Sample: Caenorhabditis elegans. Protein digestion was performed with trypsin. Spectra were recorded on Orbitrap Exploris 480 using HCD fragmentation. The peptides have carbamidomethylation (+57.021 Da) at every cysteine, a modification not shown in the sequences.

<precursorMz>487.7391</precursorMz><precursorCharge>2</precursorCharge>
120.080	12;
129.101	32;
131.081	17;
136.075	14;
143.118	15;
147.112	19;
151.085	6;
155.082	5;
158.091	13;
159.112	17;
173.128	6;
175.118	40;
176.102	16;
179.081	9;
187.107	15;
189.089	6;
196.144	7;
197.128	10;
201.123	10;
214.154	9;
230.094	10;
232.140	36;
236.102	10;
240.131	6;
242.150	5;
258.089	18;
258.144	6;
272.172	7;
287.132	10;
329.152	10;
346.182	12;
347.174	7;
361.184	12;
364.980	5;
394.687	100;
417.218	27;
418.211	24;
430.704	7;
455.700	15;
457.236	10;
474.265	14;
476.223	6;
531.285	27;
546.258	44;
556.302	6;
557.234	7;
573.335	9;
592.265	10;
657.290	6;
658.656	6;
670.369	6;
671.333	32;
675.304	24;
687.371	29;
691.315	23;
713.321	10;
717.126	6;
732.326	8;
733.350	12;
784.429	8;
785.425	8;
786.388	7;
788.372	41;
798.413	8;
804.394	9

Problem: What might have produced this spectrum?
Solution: VSPCIADGR
Est. probability: 0.99

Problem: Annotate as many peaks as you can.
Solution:
m/z 394.687: y7++
m/z 788.372: y7+
m/z 175.118: y1+
m/z 232.140: y2+
m/z 531.285: y5+
m/z 691.315: y6+
m/z 159.112: a2+
m/z 187.107: b2+
m/z 158.091: y1-NH3+
m/z 329.152: y3-H2O+
m/z 557.234: int PCIAD

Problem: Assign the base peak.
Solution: The signal at m/z 394.687 is annotated y7++: the last 7 residues (PCIADGR), charge 2+.

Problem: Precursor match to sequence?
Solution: The theoretical m/z is 487.7398, which gives an error of -1.5 ppm.